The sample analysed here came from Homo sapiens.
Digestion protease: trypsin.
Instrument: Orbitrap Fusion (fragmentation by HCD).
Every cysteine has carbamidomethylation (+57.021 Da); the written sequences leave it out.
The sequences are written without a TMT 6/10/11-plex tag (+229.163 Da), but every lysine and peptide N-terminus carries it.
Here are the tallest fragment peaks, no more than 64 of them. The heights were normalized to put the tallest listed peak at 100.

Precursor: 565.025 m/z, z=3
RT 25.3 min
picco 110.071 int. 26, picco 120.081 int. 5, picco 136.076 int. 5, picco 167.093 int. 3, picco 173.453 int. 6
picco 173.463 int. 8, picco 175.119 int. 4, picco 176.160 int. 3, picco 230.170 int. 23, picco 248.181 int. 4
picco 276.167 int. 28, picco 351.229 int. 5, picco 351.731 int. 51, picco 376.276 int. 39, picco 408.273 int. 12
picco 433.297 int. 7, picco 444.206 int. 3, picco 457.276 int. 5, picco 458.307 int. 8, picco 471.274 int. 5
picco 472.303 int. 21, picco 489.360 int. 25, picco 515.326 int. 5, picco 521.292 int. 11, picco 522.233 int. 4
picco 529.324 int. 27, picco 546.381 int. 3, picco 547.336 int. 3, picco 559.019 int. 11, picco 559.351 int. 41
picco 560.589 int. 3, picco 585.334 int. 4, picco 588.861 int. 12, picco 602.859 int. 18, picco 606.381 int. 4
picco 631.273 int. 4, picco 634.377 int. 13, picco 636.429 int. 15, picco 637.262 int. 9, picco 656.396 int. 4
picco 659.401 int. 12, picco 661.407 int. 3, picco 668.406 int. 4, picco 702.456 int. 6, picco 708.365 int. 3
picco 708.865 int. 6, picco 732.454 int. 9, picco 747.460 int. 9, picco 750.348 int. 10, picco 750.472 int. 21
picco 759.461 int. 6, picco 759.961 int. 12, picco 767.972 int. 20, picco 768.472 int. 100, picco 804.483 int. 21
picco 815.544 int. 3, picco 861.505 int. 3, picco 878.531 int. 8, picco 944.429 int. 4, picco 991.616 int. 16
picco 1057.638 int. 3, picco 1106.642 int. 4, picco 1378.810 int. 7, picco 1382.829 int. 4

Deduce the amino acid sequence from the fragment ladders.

For precursor m/z 565.025 and charge 3+: neutral mass 1692.053 Da.

y-ion ladder, read starting at the C-terminus, from H2O plus a proton (19.018):
y1 376.276: +357.258 = K(+229.16)
y2 489.360: +113.084 = L/I
y3 636.429: +147.069 = F
y4 750.472: +114.043 = N
y5 878.531: +128.059 = Q
y6 991.616: +113.085 = L/I
y7 1106.642: +115.026 = D
From the end of the y ladder to the whole peptide (MH+): 586.42 = K(+229.16) with the terminal +229.16

b ions read from the N-terminal end; the starting point is a proton (1.007):
b2 702.456: +701.449 = tentatively D + K(+229.16), after taking off the terminal +229.16, order unknown
b3 815.544: +113.088 = L/I
b5 1057.638: +242.094 = tentatively N + Q, order unknown
MH+ less water exceeds the last b ion by 617.41, corresponding to an unread stretch

Calculated mass 1692.054 Da; matched peptide KDLQNFLK. The steps do not tell L from I, so the letters chosen there are not shown by the ladders.

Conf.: very high, 99%
Peaks accounted for:
120.081	Imm-F
230.170	tag ion
351.731	b2++
376.276	y1+
408.273	b3++
472.303	b4++
489.360	y2+
529.324	b5++
559.019	precursor-H2O+++
559.351	precursor-NH3+++
602.859	b6++
636.429	y3+
659.401	b7++
702.456	b2+
750.472	y4+
815.544	b3+
861.505	y5-NH3+
878.531	y5+
991.616	y6+
1057.638	b5+
1106.642	y7+